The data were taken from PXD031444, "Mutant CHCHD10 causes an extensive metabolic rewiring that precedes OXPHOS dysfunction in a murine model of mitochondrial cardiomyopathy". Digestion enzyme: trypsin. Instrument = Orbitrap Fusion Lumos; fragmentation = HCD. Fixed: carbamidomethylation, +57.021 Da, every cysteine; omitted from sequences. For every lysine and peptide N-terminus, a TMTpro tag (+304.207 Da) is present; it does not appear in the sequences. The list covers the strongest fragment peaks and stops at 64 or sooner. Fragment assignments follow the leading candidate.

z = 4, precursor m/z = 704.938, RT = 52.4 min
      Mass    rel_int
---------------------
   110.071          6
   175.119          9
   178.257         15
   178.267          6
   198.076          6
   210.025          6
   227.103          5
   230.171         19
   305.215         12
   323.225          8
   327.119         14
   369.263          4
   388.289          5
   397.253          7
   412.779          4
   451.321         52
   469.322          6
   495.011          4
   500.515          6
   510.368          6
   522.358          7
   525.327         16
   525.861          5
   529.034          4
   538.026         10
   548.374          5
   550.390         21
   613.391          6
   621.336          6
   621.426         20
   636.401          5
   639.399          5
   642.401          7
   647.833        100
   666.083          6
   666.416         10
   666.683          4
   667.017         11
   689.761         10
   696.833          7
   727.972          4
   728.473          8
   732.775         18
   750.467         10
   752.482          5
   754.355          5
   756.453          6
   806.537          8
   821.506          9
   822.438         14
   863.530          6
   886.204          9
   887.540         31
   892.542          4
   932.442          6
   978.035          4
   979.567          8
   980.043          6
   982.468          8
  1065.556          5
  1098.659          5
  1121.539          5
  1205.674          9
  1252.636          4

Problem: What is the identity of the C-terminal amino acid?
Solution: Lysine, K.

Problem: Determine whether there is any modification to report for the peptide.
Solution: None to report.

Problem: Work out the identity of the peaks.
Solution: {"y1": 451.321, "y2": 550.390, "y3": 621.426, "y4": 750.467, "y5": 821.506, "y6": 892.542, "y7": 979.567, "y9": 1205.674, "b1²⁺": 369.263, "b2²⁺": 412.779, "b3²⁺": 469.322, "b4²⁺": 525.861, "b5³⁺": 495.011, "b6²⁺": 806.537, "b6³⁺": 538.026, "b8³⁺": 613.391, "b9³⁺": 642.401, "b10³⁺": 666.083, "b11³⁺": 689.761, "b12²⁺": 1098.659, "b12³⁺": 732.775, "b13³⁺": 756.453, "intact tag": 305.215, "b10³⁺ iso1": 666.416}

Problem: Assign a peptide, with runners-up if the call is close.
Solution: KSIIKEPESAAEAVK, 99%

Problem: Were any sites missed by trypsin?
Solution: 2 left uncut: after K1 and K5.

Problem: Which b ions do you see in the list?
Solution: b1, b2, b3, b4, b5, b6, b8, b9, b10, b11, b12 and b13.

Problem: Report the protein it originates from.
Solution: ATP-dependent clpX-like chaperone, mitochondrial (Clpx, Q9JHS4), residues 145 to 159.